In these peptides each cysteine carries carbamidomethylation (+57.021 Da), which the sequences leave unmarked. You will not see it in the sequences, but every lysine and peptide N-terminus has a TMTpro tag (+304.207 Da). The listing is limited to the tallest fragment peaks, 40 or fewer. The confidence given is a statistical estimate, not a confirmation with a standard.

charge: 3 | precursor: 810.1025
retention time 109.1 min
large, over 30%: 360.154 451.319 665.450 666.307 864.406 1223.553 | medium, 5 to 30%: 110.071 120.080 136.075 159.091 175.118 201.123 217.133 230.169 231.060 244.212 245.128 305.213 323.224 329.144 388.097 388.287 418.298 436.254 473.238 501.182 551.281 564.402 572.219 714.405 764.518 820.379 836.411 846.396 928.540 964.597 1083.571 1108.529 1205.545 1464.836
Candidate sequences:
1. MDDPTPFDIQAEVTLK [0.99]
PTMs: only the fixed ones; Elemental formula: C96[13C]14H176N20[15N]4O34S; Measured neutral mass: 2427.286 Da
Peaks accounted for: 864.406 (b_5), 360.154 (int(PFD)), 666.307 (b_3), 451.319 (y_1), 665.450 (y_3), 1223.553 (b_8), 564.402 (y_2), 1205.545 (b_8-H2O), 846.396 (b_5-H2O), 120.080 (F immonium), 305.213 (whole tag), 551.281 (b_2), 764.518 (y_4), 836.411 (a_5), 201.123 (int(VT)), 217.133 (int(PF-CO)), 964.597 (y_6), 436.254 (b_1), 245.128 (int(PF)), 231.060 (int(DD)), 1108.529 (b_7), 473.238 (int(PFDI)), 329.144 (int(QAE))

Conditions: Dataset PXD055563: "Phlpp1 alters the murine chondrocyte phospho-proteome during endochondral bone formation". The sample derives from Mus musculus. The sample: material: chondrocytes; extract: total protein (unenriched); fraction: 11. The protein sample was treated with trypsin for digestion. Tandem mass spectra were obtained on Orbitrap Fusion Lumos.